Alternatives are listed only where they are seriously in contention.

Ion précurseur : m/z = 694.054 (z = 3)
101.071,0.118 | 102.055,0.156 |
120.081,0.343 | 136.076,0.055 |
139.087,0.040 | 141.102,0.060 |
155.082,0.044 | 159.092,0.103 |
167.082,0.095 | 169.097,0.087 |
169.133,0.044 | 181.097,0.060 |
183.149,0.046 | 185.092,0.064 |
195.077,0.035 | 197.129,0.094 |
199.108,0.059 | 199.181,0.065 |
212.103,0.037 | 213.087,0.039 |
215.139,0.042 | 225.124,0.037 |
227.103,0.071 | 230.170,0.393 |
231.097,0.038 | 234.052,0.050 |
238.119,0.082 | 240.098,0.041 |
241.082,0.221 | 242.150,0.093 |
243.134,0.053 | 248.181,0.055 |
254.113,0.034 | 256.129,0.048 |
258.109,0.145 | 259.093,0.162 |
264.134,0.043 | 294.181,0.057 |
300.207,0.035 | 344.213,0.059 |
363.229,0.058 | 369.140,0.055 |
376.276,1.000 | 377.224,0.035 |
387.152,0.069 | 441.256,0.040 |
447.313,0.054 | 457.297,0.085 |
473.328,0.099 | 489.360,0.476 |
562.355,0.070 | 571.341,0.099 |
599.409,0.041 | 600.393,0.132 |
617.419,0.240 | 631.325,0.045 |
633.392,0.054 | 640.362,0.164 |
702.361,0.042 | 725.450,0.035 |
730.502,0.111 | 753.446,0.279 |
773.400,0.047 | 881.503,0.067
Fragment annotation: y1 376.276, y2 489.360, y3 617.419, y4 730.502, b1 344.213, b2 457.297, b3 571.341, y3-H2O 599.409, y3-NH3 600.393, b4-H3PO4 640.362, b5-H3PO4 753.446, b6-H3PO4 881.503, internal QEE-H2O 369.140, internal QEE 387.152, immonium Q 101.071, immonium E 102.055, tag ion 230.170
Call: [TMT6plex]-NINS[Phospho]LQEELLQLK[TMT6plex] (confidence 0.99)
Bond coverage: 7 of 12 | Source protein: GRIP and coiled-coil domain-containing protein 2 (GCC2, Q8IWJ2) | Residues: 233-245 | Taxon: Homo sapiens | Order not shown by the fragments: S4-L9

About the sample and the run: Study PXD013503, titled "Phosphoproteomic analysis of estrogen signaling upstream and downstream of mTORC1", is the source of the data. Source species: Homo sapiens. The sample: strain: MCF-7; material: cells; mixed conditions: estrogen; estrogen plus rapamycin. Mass spectrometer used: Q Exactive.